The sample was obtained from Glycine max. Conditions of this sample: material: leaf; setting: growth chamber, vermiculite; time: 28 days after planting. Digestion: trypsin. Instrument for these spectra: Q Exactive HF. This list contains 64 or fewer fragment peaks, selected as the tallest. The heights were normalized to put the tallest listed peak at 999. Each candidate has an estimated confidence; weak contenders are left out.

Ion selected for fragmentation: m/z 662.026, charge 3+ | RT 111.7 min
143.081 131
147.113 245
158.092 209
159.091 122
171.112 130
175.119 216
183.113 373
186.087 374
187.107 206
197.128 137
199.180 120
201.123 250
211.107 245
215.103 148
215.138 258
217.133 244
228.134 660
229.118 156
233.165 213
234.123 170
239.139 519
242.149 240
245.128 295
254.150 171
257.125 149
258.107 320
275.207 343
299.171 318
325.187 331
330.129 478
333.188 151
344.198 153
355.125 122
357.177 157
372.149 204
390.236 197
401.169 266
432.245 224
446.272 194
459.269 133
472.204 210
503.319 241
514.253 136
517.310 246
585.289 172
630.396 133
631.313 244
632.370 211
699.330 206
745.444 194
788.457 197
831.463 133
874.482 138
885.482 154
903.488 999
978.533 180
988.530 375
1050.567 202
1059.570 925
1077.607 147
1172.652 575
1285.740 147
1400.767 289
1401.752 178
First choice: INAADVDIIANELELDKK (confidence 99%)
Bond coverage: 13 of 17; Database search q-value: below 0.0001; Observed mass: 1983.056 Da; Order taken from the database: I1-N2, A4-V6, L13-E14
Matched peaks: 1059.57 = y9, 228.13 = b2, 1172.65 = y10, 330.13 = int(DVD), 988.53 = y8, 275.21 = y2, 258.11 = int(AAD), 299.17 = b3, 1400.77 = y12, 401.17 = int(ADVD), 211.11 = b2-NH3, 147.11 = y1, 503.32 = y4, 187.11 = y3-NH3^2, 699.33 = b7, 372.15 = int(NAAD), 390.24 = y3, 745.44 = y6, 978.53 = b10-H2O, 357.18 = int(NEL), 257.13 = int(NAA), 1285.74 = y11, 874.48 = y7